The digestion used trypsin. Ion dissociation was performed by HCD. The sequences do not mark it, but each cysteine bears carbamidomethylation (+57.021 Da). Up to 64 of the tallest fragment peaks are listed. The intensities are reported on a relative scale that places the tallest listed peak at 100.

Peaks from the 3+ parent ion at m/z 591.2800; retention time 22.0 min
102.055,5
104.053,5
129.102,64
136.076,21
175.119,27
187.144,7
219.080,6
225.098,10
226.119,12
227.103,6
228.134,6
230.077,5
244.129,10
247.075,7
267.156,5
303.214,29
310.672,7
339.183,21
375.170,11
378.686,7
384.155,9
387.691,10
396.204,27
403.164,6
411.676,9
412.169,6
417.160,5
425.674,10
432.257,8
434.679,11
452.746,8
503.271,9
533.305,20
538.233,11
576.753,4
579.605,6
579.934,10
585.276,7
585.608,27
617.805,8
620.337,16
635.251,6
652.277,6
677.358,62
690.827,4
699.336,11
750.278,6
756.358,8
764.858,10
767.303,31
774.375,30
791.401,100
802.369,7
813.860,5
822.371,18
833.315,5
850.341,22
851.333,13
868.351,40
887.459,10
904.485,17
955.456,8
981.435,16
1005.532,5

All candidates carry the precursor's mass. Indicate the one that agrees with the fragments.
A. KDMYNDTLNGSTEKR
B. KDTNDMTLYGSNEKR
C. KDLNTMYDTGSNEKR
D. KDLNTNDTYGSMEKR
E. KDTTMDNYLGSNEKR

A: KDMYNDTLNGSTEKR. b and y ions matched in the spectrum: 29 for A, 6 for B, 9 for C, 6 for D and 6 for E.

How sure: 0.99
Peak annotations: Imm-E (102.055) | Imm-M (104.053) | Imm-Y (136.076) | y1 (175.119) | internal DM-CO (219.080) | b2-H2O (226.119) | b2-NH3 (227.103) | internal LN (228.134) | internal ND (230.077) | b2 (244.129) | internal DM (247.075) | y4²⁺ (267.156) | y2 (303.214) | y5²⁺ (310.672) | y6²⁺ (339.183) | b3 (375.170) | b6²⁺ (384.155) | y7-NH3²⁺ (387.691) | y7²⁺ (396.204) | b7-H2O²⁺ (425.674) | y3 (432.257) | b7²⁺ (434.679) | y8²⁺ (452.746) | y9²⁺ (503.271) | y4 (533.305) | b4 (538.233) | b10²⁺ (576.753) | precursor-H2O³⁺ (585.276) | precursor-NH3³⁺ (585.608) | y11²⁺ (617.805) | y5 (620.337) | b5-NH3 (635.251) | b5 (652.277) | y6 (677.358) | y12-NH3²⁺ (690.827) | y12²⁺ (699.336) | b6-NH3 (750.278) | y13²⁺ (764.858) | b6 (767.303) | y7-NH3 (774.375) | y7 (791.401) | y14-NH3²⁺ (813.860) | y14²⁺ (822.371) | b7-H2O (850.341) | b7-NH3 (851.333) | b7 (868.351) | y8-NH3 (887.459) | y8 (904.485) | b8 (981.435) | y9 (1005.532)